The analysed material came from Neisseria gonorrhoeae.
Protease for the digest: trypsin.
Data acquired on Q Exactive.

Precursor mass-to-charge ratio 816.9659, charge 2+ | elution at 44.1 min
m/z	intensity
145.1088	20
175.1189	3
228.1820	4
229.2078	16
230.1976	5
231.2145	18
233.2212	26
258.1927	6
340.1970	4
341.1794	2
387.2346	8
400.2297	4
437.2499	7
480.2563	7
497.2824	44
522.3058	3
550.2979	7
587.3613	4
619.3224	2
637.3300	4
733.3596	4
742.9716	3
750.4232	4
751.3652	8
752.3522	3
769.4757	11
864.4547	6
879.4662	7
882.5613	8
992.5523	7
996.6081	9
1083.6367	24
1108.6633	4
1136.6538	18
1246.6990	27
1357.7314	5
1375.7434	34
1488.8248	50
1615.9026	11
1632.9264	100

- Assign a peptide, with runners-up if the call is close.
  (+144.10)-IEYSNLK(+144.10)PPAGR, 99%

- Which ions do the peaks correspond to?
  175.1189 -> y1; 400.2297 -> y4; 497.2824 -> y5; 769.4757 -> y6; 882.5613 -> y7; 996.6081 -> y8; 1083.6367 -> y9; 1246.6990 -> y10; 1375.7434 -> y11; 258.1927 -> b1; 387.2346 -> b2; 550.2979 -> b3; 637.3300 -> b4; 751.3652 -> b5; 864.4547 -> b6; 1136.6538 -> b7; 480.2563 -> y5-NH3; 1357.7314 -> y11-H2O; 619.3224 -> b4-H2O; 733.3596 -> b5-H2O; 230.1976 -> a1; 522.3058 -> a3; 1108.6633 -> a7; 1632.9264 -> parent; 587.3613 -> SNLK(+144.10) internal; 145.1088 -> cleaved tag

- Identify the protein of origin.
  Single-stranded DNA-binding protein (ESCNG_190010, D5K9I5), residues 99 to 110.